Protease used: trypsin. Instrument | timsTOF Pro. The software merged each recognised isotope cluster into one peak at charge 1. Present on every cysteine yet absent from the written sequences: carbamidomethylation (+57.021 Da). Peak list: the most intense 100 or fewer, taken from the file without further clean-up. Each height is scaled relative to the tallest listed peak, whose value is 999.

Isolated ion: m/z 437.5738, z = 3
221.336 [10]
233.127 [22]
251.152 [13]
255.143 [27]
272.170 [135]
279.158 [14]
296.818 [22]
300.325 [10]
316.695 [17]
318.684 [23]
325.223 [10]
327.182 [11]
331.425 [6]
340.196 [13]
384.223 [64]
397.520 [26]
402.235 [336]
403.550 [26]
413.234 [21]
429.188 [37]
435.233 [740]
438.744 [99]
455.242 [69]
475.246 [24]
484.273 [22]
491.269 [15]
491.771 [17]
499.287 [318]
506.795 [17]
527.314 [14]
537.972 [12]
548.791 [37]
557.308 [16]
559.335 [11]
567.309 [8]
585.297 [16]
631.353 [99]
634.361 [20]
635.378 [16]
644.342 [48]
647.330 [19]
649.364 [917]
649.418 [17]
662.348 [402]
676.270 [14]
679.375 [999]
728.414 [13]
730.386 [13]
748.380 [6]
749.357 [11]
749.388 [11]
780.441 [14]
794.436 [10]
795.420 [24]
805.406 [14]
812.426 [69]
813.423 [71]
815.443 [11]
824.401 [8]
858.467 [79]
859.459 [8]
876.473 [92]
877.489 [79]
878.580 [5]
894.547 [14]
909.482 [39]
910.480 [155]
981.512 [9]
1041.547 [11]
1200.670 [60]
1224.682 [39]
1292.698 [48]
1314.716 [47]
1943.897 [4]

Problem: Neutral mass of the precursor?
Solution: 1309.700 Da, i.e. (m/z − 1.00728) × 3.

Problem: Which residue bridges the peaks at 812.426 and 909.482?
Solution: A difference of 97.056 is observed; it matches proline (P), residue mass 97.053.

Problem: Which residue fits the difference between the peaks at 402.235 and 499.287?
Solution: They sit 97.052 apart, and that matches proline (P) (residue mass 97.053).

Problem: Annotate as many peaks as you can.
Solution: 255.143 [y2-NH3] | 272.170 [y2] | 384.223 [b4-H2O] | 402.235 [b4] | 435.233 [y3] | 455.242 [y6++] | 499.287 [b5] | 631.353 [y4-H2O] | 644.342 [b6-H2O] | 649.364 [y4] | 662.348 [b6] | 812.426 [y5] | 813.423 [y5 isotope] | 858.467 [b7-H2O] | 859.459 [b7-NH3] | 876.473 [b7] | 909.482 [y6]

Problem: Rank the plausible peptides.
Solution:
* KTTAPYK(hib)YPR	0.90

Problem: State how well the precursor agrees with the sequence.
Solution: Theoretical m/z 437.5750; mass error -2.6 ppm.

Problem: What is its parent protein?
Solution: Acyl-coenzyme A synthetase ACSM3, mitochondrial (Acsm3, Q3UNX5), residues 542 to 551.